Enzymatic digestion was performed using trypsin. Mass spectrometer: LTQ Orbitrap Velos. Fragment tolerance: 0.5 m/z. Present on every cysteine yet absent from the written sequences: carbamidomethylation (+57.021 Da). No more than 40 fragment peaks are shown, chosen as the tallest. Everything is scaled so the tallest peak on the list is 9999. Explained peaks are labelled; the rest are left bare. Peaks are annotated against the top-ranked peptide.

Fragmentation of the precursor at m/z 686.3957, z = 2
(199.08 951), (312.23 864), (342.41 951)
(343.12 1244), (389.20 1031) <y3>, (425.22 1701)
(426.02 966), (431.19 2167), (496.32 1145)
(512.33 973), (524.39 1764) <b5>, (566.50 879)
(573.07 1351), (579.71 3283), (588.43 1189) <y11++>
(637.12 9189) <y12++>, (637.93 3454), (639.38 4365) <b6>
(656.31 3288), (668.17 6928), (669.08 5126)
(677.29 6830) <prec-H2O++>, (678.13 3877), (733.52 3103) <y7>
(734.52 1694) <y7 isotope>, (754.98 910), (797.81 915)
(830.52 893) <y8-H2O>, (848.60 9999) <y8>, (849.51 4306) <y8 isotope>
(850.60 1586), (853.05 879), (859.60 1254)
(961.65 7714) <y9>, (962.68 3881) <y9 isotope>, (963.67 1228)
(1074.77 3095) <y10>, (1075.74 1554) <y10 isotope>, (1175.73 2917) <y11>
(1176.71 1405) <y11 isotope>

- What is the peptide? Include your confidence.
  * VPTLIDSGTVITR, very strong, 99%